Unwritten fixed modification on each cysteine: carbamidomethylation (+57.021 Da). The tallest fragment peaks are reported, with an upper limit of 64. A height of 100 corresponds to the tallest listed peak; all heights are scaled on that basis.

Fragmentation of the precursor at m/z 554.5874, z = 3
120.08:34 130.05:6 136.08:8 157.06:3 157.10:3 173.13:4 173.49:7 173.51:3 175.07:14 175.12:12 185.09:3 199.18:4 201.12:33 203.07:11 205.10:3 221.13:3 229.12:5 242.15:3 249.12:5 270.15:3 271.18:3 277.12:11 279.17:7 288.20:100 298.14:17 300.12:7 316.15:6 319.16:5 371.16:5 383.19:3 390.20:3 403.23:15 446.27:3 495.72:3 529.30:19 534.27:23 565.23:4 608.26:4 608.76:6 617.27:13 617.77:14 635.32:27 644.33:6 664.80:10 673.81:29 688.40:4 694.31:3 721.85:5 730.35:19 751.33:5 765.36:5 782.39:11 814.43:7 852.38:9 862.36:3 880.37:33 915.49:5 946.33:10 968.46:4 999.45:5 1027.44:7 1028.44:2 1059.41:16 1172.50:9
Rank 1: DSLLQDGEFTMDLR plus a sodium ion in place of a proton (+21.982 Da), site not determined
Est. probability: 0.90
Lower-ranked matches: -
Protein: Profilin-1 (Pfn1, P62962)
Residues: 76-89
Protein's organism: Mus musculus
Measured neutral mass: 1660.740 Da
Peak annotations: 288.20 [y2], 120.08 [Imm-F], 201.12 [internal-SL], 880.37 [b8], 673.81 [y11++], 635.32 [y5], 534.27 [y4], 730.35 [y12++], 298.14 [b3-H2O], 403.23 [y3], 617.77 [y10++ iso1], 175.07 [a2], 617.27 [y10++], 175.12 [y1], 277.12 [internal-EF], 203.07 [b2], 782.39 [y6], 664.80 [y11-H2O++], 852.38 [a8], 1027.44 [b9], 608.76 [y10-NH3++], 316.15 [b3], 751.33 [b7], 999.45 [a9], 249.12 [internal-FT], 229.12 [internal-DL], 721.85 [y12-NH3++], 765.36 [y6-NH3], 608.26 [y10-H2O++], 173.13 [internal-SL-CO], 968.46 [y8], 862.36 [b8-H2O], 242.15 [internal-LQ], 221.13 [internal-FT-CO], 694.31 [b6], 271.18 [y2-NH3]

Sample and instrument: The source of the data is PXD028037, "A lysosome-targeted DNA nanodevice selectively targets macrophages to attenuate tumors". Sample from Mus musculus. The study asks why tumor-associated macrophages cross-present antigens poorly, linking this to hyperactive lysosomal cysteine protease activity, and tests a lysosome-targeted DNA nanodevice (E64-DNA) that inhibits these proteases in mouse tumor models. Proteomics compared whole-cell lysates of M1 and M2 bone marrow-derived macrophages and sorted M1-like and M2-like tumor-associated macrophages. The enzyme used for digestion was trypsin. Note that the data were acquired on Orbitrap Fusion Lumos with HCD fragmentation.